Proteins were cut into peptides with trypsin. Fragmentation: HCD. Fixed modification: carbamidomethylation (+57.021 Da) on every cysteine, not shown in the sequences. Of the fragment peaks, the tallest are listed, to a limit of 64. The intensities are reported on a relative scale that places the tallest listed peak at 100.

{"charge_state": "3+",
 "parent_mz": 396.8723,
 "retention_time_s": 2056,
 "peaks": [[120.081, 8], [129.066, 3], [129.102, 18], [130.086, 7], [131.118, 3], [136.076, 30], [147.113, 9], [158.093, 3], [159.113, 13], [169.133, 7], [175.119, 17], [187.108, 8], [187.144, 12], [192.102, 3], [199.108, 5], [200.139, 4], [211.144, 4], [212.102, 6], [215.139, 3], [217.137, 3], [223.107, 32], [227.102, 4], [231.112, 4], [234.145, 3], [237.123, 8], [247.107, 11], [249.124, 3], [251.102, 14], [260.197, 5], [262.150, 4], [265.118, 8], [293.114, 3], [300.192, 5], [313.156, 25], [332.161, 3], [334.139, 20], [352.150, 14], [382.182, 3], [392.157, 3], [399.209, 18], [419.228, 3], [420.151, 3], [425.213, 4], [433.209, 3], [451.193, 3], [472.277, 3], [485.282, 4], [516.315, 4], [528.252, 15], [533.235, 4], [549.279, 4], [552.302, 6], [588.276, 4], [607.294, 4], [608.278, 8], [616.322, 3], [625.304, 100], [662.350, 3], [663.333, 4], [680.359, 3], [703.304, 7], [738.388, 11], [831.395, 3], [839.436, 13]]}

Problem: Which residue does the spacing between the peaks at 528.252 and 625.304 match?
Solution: Difference 97.052, in line with proline (P) (residue mass 97.053).

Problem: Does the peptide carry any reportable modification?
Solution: Modifications to report: none.

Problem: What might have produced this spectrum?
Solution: VSYTIPESHR - 99%

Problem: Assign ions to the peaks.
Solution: y5 (625.304), internal-SY-CO (223.107), immonium Y (136.076), y5^2 (313.156), internal-SYT-H2O (334.139), y3 (399.209), y1 (175.119), y4 (528.252), internal-SY (251.102), internal-SYT (352.150), y7 (839.436), a2 (159.113), internal-TI-CO (187.144), y6 (738.388), internal-YT-H2O (247.107), b2 (187.108), internal-YT-CO (237.123), internal-YT (265.118), y5-NH3 (608.278), internal-PE-CO (199.108), y5-H2O (607.294), internal-IP (211.144), internal-PE (227.102), y3-NH3 (382.182), internal-TI (215.139), y1-NH3 (158.093), b4-H2O (433.209), b3-H2O (332.161), internal-PESH (451.193)

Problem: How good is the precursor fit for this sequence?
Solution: Theoretical m/z = 396.8718, thus error = +1.3 ppm.